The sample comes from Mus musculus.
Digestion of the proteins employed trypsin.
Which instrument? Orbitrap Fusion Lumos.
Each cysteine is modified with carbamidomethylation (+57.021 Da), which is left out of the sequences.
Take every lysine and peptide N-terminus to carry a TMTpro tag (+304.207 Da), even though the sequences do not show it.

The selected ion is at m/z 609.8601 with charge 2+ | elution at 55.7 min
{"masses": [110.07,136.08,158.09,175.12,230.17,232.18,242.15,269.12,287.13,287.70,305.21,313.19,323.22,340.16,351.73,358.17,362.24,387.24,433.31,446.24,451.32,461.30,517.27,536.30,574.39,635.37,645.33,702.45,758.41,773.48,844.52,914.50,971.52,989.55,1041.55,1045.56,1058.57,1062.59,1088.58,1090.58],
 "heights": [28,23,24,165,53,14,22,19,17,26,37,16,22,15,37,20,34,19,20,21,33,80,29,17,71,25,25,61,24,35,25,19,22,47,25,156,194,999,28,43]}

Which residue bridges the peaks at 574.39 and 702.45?
The residue mass of glutamine (Q) is 128.06, which matches the gap of 128.06.

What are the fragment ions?
158.09 (y1-NH3+) | 175.12 (y1+) | 287.13 (y2-NH3+) | 305.21 (tag ion) | 313.19 (int. LQA) | 358.17 (y3-NH3+) | 362.24 (b1+) | 433.31 (a2+) | 446.24 (y4+) | 461.30 (b2+) | 517.27 (y5+) | 574.39 (b3+) | 645.33 (y6+) | 702.45 (b4+) | 758.41 (y7+) | 773.48 (b5+) | 844.52 (b6+)

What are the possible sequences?
GVLQAAAER
How sure: high

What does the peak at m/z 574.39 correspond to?
m/z 574.39 is identified as b3+, representing the first 3 residues (GVL), charge 1+.

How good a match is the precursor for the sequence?
With a calculated m/z of 609.8599, the error comes to +0.3 ppm.